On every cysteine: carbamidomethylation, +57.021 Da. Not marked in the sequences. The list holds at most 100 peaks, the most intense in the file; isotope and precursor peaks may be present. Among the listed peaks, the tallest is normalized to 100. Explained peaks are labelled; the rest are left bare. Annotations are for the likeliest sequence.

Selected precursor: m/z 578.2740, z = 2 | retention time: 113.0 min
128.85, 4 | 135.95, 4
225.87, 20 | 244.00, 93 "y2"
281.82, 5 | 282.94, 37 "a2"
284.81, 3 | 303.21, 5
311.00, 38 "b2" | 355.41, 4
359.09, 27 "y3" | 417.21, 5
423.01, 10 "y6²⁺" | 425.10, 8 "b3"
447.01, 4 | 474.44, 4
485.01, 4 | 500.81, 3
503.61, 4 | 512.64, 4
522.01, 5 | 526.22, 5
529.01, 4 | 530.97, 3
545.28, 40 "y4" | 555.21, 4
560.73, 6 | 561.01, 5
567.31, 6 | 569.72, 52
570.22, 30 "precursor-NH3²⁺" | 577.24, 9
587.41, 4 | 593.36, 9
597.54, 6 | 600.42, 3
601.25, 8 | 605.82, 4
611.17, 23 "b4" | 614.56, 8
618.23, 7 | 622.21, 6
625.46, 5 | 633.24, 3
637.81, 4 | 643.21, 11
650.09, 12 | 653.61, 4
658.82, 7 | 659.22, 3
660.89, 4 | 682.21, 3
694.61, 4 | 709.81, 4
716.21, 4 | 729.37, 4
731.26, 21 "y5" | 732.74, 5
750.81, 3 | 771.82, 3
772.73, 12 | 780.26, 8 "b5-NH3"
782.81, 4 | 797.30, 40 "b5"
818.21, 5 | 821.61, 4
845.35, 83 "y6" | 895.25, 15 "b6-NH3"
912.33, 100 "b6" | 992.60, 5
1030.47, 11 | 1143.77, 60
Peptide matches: {"YFNWWDPK": "confident"}
Mods: none
Formula: C59H70N12O13
Monoisotopic mass: 1154.5185 Da
Mass error: +12.9 ppm
Explained intensity: 58%
Bond coverage: 5 of 7
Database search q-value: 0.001
From protein: Predicted molybdopterin oxidoreductase, iron-sulfur cluster-binding subunit (TOL2_C18930, K0N831)
Measured neutral mass: 1154.533 Da

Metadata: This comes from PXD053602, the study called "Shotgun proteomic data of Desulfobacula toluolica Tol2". The specimen is from Desulfobacula toluolica Tol2. Experimental condition: strain: Tol2; material: cells. Peptides were generated by digestion with trypsin. MS used: Bruker Daltonics amaZon series. Fragments were measured at unit resolution, so match them within 0.5 m/z.